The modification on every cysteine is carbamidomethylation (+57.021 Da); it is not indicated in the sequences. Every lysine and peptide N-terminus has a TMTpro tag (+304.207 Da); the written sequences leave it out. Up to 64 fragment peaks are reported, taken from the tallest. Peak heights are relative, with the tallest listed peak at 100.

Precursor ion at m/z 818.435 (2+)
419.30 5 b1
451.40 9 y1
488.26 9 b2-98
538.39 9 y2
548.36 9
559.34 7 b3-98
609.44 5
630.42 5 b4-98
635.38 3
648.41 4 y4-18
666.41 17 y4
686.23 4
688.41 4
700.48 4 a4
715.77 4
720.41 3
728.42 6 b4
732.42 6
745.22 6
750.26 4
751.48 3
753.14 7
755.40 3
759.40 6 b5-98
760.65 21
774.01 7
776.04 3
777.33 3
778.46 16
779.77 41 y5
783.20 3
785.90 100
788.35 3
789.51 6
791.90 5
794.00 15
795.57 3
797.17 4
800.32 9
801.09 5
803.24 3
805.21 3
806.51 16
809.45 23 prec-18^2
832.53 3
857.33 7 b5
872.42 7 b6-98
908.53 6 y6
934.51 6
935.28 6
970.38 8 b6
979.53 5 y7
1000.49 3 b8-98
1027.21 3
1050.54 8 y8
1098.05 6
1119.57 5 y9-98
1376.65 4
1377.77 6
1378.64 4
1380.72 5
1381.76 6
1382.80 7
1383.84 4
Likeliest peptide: NS[+79.9663]AAELGASK
Chance of being right: 99%
Monoisotopic mass: 1634.8526 Da
Intensity explained: 36%
Bonds covered: 8 of 9
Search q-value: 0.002
Protein: SH2 domain-containing adapter protein E (She, Q8BSD5)
Position in protein: 79-88
Precursor neutral mass: 1634.855 Da

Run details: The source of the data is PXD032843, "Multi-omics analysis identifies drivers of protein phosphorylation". Sampled organism(s): Mus musculus. Sample conditions: strain: Collaborative Cross strains (mixed in multiplex); material: kidney; treatment: fasted 6 hours; extract: Fe-NTA phosphopeptide enrichment; multiplexed samples: male and female mice of 58 Collaborative Cross strains plus pooled reference. Protein cleavage by Lys-C. The data were collected using CID fragmentation. The fragment scans are low resolution (about ±0.5 m/z).